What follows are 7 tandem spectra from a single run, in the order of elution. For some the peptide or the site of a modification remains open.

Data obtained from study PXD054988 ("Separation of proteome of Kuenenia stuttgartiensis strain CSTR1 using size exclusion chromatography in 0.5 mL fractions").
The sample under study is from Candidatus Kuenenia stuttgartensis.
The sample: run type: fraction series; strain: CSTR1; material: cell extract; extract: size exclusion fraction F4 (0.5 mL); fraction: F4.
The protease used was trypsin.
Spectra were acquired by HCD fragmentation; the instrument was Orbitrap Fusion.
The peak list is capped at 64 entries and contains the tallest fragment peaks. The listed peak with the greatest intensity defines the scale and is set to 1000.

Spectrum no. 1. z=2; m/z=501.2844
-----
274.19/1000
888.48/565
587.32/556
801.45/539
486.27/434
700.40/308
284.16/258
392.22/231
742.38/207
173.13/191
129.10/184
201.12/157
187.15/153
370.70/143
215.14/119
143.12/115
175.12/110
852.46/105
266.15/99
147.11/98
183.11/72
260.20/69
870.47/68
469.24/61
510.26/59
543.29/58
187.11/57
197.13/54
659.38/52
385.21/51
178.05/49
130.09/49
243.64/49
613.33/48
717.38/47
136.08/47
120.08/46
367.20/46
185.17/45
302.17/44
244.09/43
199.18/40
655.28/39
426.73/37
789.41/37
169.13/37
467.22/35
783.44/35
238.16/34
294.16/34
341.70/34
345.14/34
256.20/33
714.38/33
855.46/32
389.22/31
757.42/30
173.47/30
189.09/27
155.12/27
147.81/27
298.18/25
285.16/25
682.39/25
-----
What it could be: {"ISTLTPDVR": "confident"}
Bond coverage: 8 of 8
Ions assigned:
a2 173.13
y1 175.12
b2-H2O 183.11
int TL-CO 187.15
int ST 189.09
int TL-H2O 197.13
b2 201.12
int TL 215.14
y4++ 243.64
y2 274.19
b3-H2O 284.16
y5-H2O++ 285.16
y5++ 294.16
b3 302.17
y6-H2O++ 341.70
y3 389.22
y7-H2O++ 392.22
y4-NH3 469.24
y4 486.27
y5 587.32
y6-H2O 682.39
y6 700.40
y7-H2O 783.44
y7 801.45
y8-H2O 870.47
y8 888.48

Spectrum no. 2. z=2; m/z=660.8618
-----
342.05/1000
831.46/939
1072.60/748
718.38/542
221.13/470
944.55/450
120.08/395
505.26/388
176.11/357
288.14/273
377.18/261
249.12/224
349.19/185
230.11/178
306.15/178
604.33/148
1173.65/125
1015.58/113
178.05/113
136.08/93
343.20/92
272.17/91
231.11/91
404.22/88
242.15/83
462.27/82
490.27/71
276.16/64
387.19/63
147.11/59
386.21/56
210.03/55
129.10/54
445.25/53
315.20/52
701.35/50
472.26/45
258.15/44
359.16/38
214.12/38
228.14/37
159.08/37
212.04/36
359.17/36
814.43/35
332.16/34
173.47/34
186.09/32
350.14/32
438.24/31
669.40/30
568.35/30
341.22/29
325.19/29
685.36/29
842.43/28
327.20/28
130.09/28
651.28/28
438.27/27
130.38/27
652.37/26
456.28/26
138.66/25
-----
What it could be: {"FTGAILNVTQEK": "confident"}
Bond coverage: 11 of 11
Ions assigned:
imm(F) 120.08
y1-H2O 129.10
y1-NH3 130.09
y1 147.11
int TG 159.08
int NV 214.12
a2 221.13
int LN 228.14
int TQ 230.11
b2-H2O 231.11
int GAI 242.15
b2 249.12
y2-H2O 258.15
y2 276.16
b3-H2O 288.14
b3 306.15
int LNV 327.20
int ILN 341.22
int TGAI 343.20
a4 349.19
int TQE 359.16
b4-H2O 359.17
b4 377.18
y3-H2O 386.21
y3-NH3 387.19
y3 404.22
a5 462.27
b5-H2O 472.26
b5 490.27
y4 505.26
y5 604.33
y6-NH3 701.35
y6 718.38
y7-NH3 814.43
y7 831.46
y8 944.55
y9 1015.58
y10 1072.60
y11 1173.65

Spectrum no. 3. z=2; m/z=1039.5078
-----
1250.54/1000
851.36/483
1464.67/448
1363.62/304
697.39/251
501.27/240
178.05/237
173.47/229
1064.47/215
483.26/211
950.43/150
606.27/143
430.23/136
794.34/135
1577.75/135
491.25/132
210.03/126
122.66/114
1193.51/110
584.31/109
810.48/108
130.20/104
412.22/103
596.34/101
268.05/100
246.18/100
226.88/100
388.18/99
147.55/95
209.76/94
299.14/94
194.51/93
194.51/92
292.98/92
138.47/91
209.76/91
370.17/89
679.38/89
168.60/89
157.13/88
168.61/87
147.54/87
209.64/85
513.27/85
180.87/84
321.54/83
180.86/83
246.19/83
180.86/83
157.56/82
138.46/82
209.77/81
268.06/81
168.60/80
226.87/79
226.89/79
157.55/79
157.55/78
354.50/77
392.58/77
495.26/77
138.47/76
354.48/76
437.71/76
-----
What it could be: {"AISGTALTIGENVGGMDEQSK": "confident"}
Bond coverage: 12 of 20
Ions assigned:
a2 157.13
b5-H2O 412.22
b5 430.23
b6-H2O 483.26
y4 491.25
b6 501.27
b7-H2O 596.34
y5 606.27
b8-H2O 697.39
y7 794.34
b9-H2O 810.48
y8 851.36
y9 950.43
y10 1064.47
y11 1193.51
y12 1250.54
y13 1363.62
y14 1464.67
y15 1577.75

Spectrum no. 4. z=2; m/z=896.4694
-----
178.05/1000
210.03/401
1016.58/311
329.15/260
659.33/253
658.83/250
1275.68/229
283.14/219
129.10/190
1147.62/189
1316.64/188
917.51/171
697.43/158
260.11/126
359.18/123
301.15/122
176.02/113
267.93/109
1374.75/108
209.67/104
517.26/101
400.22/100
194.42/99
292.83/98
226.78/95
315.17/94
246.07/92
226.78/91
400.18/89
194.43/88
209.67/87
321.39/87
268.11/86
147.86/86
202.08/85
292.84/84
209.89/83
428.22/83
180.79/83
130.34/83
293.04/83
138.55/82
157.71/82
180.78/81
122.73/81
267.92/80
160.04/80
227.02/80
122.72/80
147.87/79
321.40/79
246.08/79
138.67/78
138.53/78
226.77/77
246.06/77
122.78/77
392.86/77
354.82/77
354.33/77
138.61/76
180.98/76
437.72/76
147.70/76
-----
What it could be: {"LKLENVGYVMQVGDGVA": "fairly confident"}
Bond coverage: 6 of 16
Ions assigned:
y5-H2O 400.18
y6 517.26
b6 697.43
b8 917.51
b9 1016.58
b10 1147.62
b11 1275.68
b12 1374.75

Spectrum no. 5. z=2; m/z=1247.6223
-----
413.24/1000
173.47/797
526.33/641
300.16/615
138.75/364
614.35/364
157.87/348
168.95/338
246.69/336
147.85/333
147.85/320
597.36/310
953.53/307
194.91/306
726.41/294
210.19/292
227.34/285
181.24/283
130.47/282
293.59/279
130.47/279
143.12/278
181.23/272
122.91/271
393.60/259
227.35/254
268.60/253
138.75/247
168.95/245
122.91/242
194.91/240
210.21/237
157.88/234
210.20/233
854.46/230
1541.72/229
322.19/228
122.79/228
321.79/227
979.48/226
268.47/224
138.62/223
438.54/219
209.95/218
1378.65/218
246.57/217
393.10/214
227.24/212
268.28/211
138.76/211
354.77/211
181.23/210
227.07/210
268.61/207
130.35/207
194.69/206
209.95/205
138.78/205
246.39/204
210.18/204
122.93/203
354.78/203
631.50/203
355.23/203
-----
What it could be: {"(cam)-IELIAEQVYGADGVDYSPDALAK": "tentative"}
Ions assigned:
a1 143.12
b2 300.16
b3 413.24
b4 526.33
b5 597.36
y6 614.35
b6 726.41
b7 854.46
b8 953.53
y9 979.48
y14 1378.65
y15 1541.72

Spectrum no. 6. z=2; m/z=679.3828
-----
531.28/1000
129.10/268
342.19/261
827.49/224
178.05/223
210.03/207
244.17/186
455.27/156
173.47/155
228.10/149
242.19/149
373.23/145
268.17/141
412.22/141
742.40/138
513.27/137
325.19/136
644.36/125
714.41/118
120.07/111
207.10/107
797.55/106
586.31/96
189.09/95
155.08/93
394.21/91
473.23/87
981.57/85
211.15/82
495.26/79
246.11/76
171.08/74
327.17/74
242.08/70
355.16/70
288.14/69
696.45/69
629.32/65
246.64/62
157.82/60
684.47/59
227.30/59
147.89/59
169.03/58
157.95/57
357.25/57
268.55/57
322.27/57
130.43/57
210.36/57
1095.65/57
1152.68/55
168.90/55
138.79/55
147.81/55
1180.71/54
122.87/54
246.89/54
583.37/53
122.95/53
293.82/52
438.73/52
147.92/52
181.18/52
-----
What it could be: {"LKMPIMIPGLGST": "confident"}
Bond coverage: 8 of 12
Ions assigned:
y1 120.07
y2-H2O 189.09
y2 207.10
b2 242.19
y3-H2O 246.11
int IPG 268.17
int PGLG 325.19
int MPI 342.19
b3 373.23
int PGLGS 412.22
int PIMI 455.27
int MPIM 473.23
y6-H2O 513.27
y6 531.28
b5 583.37
y7 644.36
b6 714.41
b7 827.49
b9 981.57

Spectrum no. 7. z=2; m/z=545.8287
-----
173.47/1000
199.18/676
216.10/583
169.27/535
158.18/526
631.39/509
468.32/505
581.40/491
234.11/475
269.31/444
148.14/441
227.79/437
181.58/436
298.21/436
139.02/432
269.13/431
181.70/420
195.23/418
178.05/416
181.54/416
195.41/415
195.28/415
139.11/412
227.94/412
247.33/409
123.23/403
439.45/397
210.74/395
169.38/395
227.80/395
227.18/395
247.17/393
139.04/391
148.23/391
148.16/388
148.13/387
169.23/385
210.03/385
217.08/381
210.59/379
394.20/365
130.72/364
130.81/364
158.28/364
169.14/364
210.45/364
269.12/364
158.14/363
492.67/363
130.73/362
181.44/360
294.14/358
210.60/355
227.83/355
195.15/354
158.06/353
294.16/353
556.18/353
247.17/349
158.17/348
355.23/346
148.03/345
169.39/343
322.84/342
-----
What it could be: {"ILAVLAYLQS": "tentative"}
Ions assigned:
a2 199.18
y2-H2O 216.10
y2-NH3 217.08
b2 227.18
y2 234.11
b3 298.21
b6 581.40